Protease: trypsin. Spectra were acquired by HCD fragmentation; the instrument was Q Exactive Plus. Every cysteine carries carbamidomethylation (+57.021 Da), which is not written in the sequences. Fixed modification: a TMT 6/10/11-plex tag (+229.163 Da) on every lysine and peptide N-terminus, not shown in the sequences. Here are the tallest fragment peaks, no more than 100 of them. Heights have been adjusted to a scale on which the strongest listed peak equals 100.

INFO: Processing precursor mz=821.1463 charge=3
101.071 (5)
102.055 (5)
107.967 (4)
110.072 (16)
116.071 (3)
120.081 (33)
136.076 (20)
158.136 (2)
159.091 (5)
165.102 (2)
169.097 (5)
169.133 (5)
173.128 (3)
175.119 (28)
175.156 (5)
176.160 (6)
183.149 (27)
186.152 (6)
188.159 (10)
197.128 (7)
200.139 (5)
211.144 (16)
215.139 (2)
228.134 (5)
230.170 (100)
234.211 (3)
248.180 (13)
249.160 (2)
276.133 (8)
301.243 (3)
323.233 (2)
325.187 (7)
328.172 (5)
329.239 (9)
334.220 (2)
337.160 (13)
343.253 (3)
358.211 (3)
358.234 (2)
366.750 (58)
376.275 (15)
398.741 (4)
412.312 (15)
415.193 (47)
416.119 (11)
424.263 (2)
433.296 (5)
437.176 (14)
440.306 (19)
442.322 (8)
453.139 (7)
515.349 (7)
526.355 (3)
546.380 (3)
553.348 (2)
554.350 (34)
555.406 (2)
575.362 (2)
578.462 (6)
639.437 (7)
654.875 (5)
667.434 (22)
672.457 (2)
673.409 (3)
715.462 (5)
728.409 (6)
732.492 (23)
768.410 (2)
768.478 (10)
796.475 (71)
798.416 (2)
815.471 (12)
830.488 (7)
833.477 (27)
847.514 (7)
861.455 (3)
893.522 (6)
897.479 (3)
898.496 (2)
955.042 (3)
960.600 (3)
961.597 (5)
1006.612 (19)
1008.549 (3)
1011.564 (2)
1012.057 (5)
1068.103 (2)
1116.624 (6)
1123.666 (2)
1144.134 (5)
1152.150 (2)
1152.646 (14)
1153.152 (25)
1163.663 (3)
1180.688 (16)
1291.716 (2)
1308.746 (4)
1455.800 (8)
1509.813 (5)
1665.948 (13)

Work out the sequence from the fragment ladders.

The precursor m/z of 821.1463 at charge 3+ translates to a neutral mass of 2460.417 Da.

The y series is read from the C-terminus and starts from water plus a proton (19.018):
y1 175.119: +156.101 = R
y? 732.492: +557.373 = a gap, not read here
y? 847.514: +115.022 = D
y? 960.600: +113.086 = L/I
y? 1123.666: +163.066 = Y
y? 1180.688: +57.022 = G
y? 1308.746: +128.058 = Q
y? 1665.948: +357.202 = a gap, not read here
From the last y ion to the whole peptide (MH+): 795.48 = a gap, not read here

b series | from N-terminus | start H+ (1.007):
b2 440.306: +439.299 = a mass that would fit L/I + P, after taking off the terminal +229.16
b3 554.350: +114.044 = N
b4 667.434: +113.084 = L/I
b5 796.475: +129.041 = E
b6 893.522: +97.047 = P
b7 1006.612: +113.090 = L/I

Across the two ladders, b 1006.612 to the complement of y 1308.746: 147.07 = F

Combined: [439.299 Da]NLEPLFQGYLD[557.373 Da]R. These steps give only the mass of each gap. Mass does not tell L from I, so L stands for either.

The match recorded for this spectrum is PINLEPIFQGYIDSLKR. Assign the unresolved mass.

439.299 = (+229.16)-PI (calculated 439.300)
557.373 = SLK(+229.16) (calculated 557.374)
Its calculated mass is 2460.415 Da, and the precursor gives 2460.417.

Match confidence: 99%
Interpreted peaks: imm. Q at 101.07, imm. E at 102.06, imm. F at 120.08, imm. Y at 136.08, y1 at 175.12, PI-CO internal at 183.15, IN-CO internal at 200.14, PI internal at 211.14, IN internal at 228.13, tag ion at 230.17, FQ internal at 276.13, y3^2 at 323.23, PIF internal at 358.21, y4-NH3^2 at 358.23, y4^2 at 366.75, a2 at 412.31, y5^2 at 424.26, b2 at 440.31, y2-NH3 at 515.35, a3 at 526.36, b3 at 554.35, a4 at 639.44, y9^2 at 654.88, b4 at 667.43, DSLK internal at 673.41, y4-NH3 at 715.46, y10^2 at 728.41, y4 at 732.49, a5 at 768.48, b5 at 796.48, precursor-NH3^3 at 815.47, y5-NH3 at 830.49, y12^2 at 833.48, y5 at 847.51, b6 at 893.52, y6 at 960.60, b7 at 1006.61, y15^2 at 1011.56, y16^2 at 1068.10, y7 at 1123.67, y8-NH3 at 1163.66, y8 at 1180.69, y9-NH3 at 1291.72, y9 at 1308.75, y12 at 1665.95